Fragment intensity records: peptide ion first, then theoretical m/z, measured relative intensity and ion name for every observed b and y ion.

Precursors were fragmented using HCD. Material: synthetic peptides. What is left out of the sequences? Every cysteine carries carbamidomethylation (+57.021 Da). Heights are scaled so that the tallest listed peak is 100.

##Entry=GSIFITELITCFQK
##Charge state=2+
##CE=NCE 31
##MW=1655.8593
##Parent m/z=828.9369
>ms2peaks
	[147.113,23] y(1)
	[258.145,58] b(3)
	[275.171,12] y(2)
	[405.213,43] b(4)
	[422.240,21] y(3)
	[455.247,6] y(7)^2+
	[518.297,10] b(5)
	[582.270,31] y(4)
	[683.318,74] y(5)
	[748.388,6] b(7)
	[796.402,47] y(6)
	[861.472,6] b(8)
	[909.486,53] y(7)
	[1038.529,31] y(8)
	[1139.577,100] y(9)
	[1252.661,38] y(10)
	[1399.729,13] y(11)
//

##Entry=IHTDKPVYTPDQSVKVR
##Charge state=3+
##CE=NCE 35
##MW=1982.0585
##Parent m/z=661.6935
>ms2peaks
	[175.119,17] y(1)
	[251.150,63] b(2)
	[274.187,5] y(2)
	[294.695,1] y(5)^2+
	[346.690,1] b(6)^2+
	[352.198,9] b(3)
	[358.724,3] y(6)^2+
	[396.224,2] b(7)^2+
	[402.282,11] y(3)
	[416.238,5] y(7)^2+
	[464.764,40] y(8)^2+
	[467.225,7] b(4)
	[501.351,9] y(4)
	[515.288,9] y(9)^2+
	[588.383,21] y(5)
	[595.320,6] b(5)
	[634.320,1] b(11)^2+
	[694.880,6] y(12)^2+
	[716.441,39] y(6)
	[758.928,3] y(13)^2+
	[791.441,4] b(7)
	[816.441,2] y(14)^2+
	[831.468,23] y(7)
	[855.446,1] b(15)^2+
	[866.965,5] y(15)^2+
	[928.521,100] y(8)
	[954.504,3] b(8)
	[1029.569,20] y(9)
	[1055.552,3] b(9)
	[1192.632,14] y(10)
	[1291.700,3] y(11)
	[1388.753,11] y(12)
//

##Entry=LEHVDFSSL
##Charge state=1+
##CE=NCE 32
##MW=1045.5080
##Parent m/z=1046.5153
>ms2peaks
	[380.193,100] b(3)
	[479.261,21] b(4)
	[568.261,3] y(5)
	[594.288,37] b(5)
	[741.357,20] b(6)
	[804.389,19] y(7)
	[828.389,10] b(7)
	[915.421,4] b(8)
	[933.431,3] y(8)
//

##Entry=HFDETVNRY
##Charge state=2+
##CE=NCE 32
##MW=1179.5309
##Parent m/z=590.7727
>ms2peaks
	[182.081,4] y(1)
	[285.135,52] b(2)
	[338.182,2] y(2)
	[400.162,8] b(3)
	[452.225,6] y(3)
	[500.236,6] b(8)^2+
	[522.243,1] y(8)^2+
	[529.204,5] b(4)
	[551.294,6] y(4)
	[630.252,2] b(5)
	[652.341,19] y(5)
	[729.320,3] b(6)
	[781.384,43] y(6)
	[843.363,2] b(7)
	[896.411,100] y(7)
	[999.464,2] b(8)
	[1043.479,85] y(8)
//

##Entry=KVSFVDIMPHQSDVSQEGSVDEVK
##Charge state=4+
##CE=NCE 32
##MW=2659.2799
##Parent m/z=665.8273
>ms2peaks
	[147.113,34] y(1)
	[228.171,11] b(2)
	[246.181,26] y(2)
	[315.203,5] b(3)
	[375.224,11] y(3)
	[462.271,6] b(4)
	[490.251,41] y(4)
	[495.741,3] y(9)^2+
	[557.612,5] b(15)^3+
	[561.340,8] b(5)
	[577.805,10] b(10)^2+
	[589.319,22] y(5)
	[641.834,15] b(11)^2+
	[676.351,50] y(6)
	[676.366,50] b(6)
	[733.373,100] y(7)
	[742.864,92] b(13)^2+
	[753.850,3] y(14)^2+
	[782.702,7] y(21)^3+
	[789.451,22] b(7)
	[792.398,32] b(14)^2+
	[805.709,5] b(22)^3+
	[835.914,13] b(15)^2+
	[862.415,54] y(8)
	[899.943,10] b(16)^2+
	[920.491,16] b(8)
	[936.426,4] y(17)^2+
	[964.465,4] b(17)^2+
	[990.474,11] y(9)
	[1077.506,3] y(10)
	[1154.603,5] b(10)
//

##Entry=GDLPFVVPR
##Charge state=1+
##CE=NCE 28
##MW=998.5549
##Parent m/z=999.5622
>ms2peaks
	[175.119,1] y(1)
	[272.172,4] y(2)
	[371.240,1] y(3)
	[383.193,1] b(4)
	[470.309,1] y(4)
	[530.261,1] b(5)
	[629.329,4] b(6)
	[714.430,3] y(6)
	[728.398,5] b(7)
	[825.451,1] b(8)
	[827.514,100] y(7)
//

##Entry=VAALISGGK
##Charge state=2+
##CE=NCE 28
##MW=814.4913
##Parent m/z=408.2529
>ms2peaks
	[147.113,3] y(1)
	[171.113,47] b(2)
	[204.134,3] y(2)
	[231.140,1] y(5)^2+
	[242.150,17] b(3)
	[261.156,11] y(3)
	[287.682,1] y(6)^2+
	[323.200,1] y(7)^2+
	[348.188,33] y(4)
	[355.234,2] b(4)
	[358.719,1] y(8)^2+
	[461.272,34] y(5)
	[574.356,25] y(6)
	[645.393,100] y(7)
	[716.430,59] y(8)
//

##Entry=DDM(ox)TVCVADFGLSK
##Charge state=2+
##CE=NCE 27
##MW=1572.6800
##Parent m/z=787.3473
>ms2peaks
	[147.113,2] y(1)
	[234.145,15] y(2)
	[347.229,3] y(3)
	[378.097,21] b(3)
	[404.250,11] y(4)
	[479.144,19] b(4)
	[551.319,16] y(5)
	[578.213,8] b(5)
	[666.346,14] y(6)
	[672.320,4] y(12)^2+
	[737.383,30] y(7)
	[738.243,3] b(6)
	[836.451,19] y(8)
	[837.312,2] b(7)
	[996.482,100] y(9)
	[1095.550,27] y(10)
	[1196.598,22] y(11)
//

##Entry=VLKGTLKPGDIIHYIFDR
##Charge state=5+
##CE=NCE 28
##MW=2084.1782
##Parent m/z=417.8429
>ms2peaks
	[175.119,24] y(1)
	[213.160,5] b(2)
	[275.653,7] y(4)^2+
	[290.146,19] y(2)
	[357.184,5] y(5)^2+
	[425.714,40] y(6)^2+
	[437.214,62] y(3)
	[449.235,58] y(11)^3+
	[458.282,11] b(13)^3+
	[505.306,14] b(10)^2+
	[538.798,6] y(8)^2+
	[550.298,47] y(4)
	[561.848,6] b(11)^2+
	[563.310,7] y(14)^3+
	[582.318,100] y(15)^3+
	[624.822,13] y(10)^2+
	[625.016,22] y(16)^3+
	[673.349,98] y(11)^2+
	[686.919,7] b(13)^2+
	[713.362,51] y(5)
	[737.396,7] y(12)^2+
	[850.421,24] y(6)
	[963.505,9] y(7)
//